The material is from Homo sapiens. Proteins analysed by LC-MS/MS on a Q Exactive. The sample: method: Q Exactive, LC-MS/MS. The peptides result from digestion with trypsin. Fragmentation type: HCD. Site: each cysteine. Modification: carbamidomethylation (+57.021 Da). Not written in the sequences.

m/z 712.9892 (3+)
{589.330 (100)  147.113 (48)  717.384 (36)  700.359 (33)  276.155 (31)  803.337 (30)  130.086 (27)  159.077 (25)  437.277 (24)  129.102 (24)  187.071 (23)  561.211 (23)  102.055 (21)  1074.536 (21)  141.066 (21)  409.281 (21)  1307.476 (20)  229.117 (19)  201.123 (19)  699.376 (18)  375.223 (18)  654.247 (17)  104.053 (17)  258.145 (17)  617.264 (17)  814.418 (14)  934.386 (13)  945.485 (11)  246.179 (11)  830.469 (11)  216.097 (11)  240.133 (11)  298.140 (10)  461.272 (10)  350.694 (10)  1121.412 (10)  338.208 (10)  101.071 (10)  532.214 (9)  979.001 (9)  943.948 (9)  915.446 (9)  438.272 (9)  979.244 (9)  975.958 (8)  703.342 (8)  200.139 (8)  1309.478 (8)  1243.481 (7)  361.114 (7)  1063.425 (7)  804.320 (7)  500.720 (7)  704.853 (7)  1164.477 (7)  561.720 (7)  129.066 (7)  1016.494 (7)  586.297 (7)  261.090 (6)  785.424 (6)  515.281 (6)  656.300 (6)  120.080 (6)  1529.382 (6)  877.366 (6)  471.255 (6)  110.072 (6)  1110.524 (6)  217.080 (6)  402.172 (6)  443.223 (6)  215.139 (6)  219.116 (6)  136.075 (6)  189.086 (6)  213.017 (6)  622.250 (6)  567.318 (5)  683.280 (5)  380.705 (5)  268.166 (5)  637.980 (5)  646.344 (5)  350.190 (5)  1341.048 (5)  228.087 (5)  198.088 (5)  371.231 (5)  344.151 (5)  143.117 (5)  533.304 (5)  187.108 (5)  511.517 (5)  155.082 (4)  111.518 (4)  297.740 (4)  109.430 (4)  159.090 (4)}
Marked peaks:
y6: 589.33
y1: 147.11
y7: 717.38
y7-NH3: 700.36
b7: 803.34
y1-NH3: 130.09
a2: 159.08
y1-H2O: 129.10
b2: 187.07
Imm-E: 102.06
y10: 1074.54
b11: 1307.48
internal-DL: 229.12
internal-DL-CO: 201.12
y7-H2O: 699.38
b11++: 654.25
Imm-M: 104.05
y5-NH3++: 258.15
b8: 934.39
y9: 945.49
y2: 246.18
y8: 830.47
internal-SQ: 216.10
y4: 461.27
Imm-Q: 101.07
b9++: 532.21
y17-CH4SO++: 943.95
y17++: 975.96
b11-CH4SO: 1243.48
b9: 1063.43
internal-GA: 129.07
internal-ME: 261.09
y5-NH3: 515.28
b6: 656.30
internal-SE: 217.08
b7++: 402.17
internal-SE-CO: 189.09
y7-H2O++: 350.19
internal-SQ-H2O: 198.09
ID: GEPRSEM[+15.9949]MEEDLQGASQVK (confidence 98%)
Explained intensity: 58% | Bond coverage: 12 of 18 | Protein: CREB-binding protein (CREBBP, Q92793) | Protein positions: 1015-1033 | Precursor neutral mass: 2135.946 Da | Residues the ladder does not order: G1-E2, P3-E6, G14-A15, S16-Q17